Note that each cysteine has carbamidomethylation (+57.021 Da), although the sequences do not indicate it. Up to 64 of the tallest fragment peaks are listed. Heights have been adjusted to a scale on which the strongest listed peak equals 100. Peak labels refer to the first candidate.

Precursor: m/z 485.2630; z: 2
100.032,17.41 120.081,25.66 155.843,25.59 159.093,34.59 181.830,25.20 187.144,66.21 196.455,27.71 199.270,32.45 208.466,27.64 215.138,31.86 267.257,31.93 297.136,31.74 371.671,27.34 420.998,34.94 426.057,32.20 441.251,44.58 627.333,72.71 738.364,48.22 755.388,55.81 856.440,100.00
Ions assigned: 441.251 -> y3 +FFK, 627.333 -> y4 +W, 755.388 -> y5 +Q, 856.440 -> y6 +T, 215.138 -> b2 +LT, 738.364 -> y5-NH3, 187.144 -> a2, 120.081 -> Imm-F, 159.093 -> Imm-W
Peptide: LTQWFFK
Assignment confidence: 98%
Calculated monoisotopic mass: 968.5120 Da; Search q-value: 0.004; Protein match: Leucine--tRNA ligase (leuS, A0A0D8FV22); Protein's organism: Ferrimicrobium acidiphilum; Observed mass: 968.511 Da; Specificity: one end was not made by the enzyme; Order taken from the database: F5-K7

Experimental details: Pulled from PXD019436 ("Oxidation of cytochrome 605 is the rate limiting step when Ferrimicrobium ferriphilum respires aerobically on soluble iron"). The sample was obtained from Ferrimicrobium acidiphilum DSM 19497. The sample: strain: DSM 19497; material: cells. enzyme=trypsin. MS2 spectra: HCD, acquired on Orbitrap Fusion.